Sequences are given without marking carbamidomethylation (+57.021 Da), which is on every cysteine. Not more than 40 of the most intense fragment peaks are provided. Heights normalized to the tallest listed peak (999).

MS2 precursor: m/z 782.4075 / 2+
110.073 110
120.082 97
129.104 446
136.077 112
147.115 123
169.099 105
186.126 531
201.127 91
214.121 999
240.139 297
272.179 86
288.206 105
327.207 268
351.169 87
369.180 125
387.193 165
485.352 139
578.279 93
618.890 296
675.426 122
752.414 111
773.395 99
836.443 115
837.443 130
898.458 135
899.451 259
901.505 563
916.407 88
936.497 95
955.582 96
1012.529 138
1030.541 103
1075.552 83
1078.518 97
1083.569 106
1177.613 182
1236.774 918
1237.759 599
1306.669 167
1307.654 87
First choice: EKEFEPLLNWMK
Chance of being right: 0.99
Also possible: none
Monoisotopic mass: 1562.7803 Da | Intensity explained: 30% | Bond coverage: 6 of 11 | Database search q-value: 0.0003 | Protein: Endoplasmin (HSP90B1, P14625) | Residues: 612-623 | Organism: Homo sapiens | Cleavage: one end was not made by the enzyme
Assignments:
110.073 110 unknown
120.082 97 immonium F
129.104 446 y1-H2O
136.077 112 unknown
147.115 123 y1
169.099 105 unknown
186.126 531 unknown
201.127 91 unknown
214.121 999 unknown
240.139 297 b2-H2O
272.179 86 unknown
288.206 105 unknown
327.207 268 unknown
351.169 87 unknown
369.180 125 b3-H2O
387.193 165 b3
485.352 139 unknown
578.279 93 y4
618.890 296 unknown
675.426 122 unknown
752.414 111 unknown
773.395 99 precursor-H2O++
836.443 115 unknown
837.443 130 unknown
898.458 135 unknown
899.451 259 unknown
901.505 563 y7
916.407 88 unknown
936.497 95 unknown
955.582 96 unknown
1012.529 138 y8-H2O
1030.541 103 y8
1075.552 83 unknown
1078.518 97 unknown
1083.569 106 unknown
1177.613 182 y9
1236.774 918 unknown
1237.759 599 unknown
1306.669 167 y10
1307.654 87 unknown

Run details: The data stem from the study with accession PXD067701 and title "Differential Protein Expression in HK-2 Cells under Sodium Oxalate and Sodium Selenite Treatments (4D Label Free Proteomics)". The sample under study is from Homo sapiens. Sample details: strain: HK-2; material: cells; treatment: sodium oxalate. Proteins were digested with trypsin. Mass spectrometer: Q Exactive. Fragmentation method: HCD.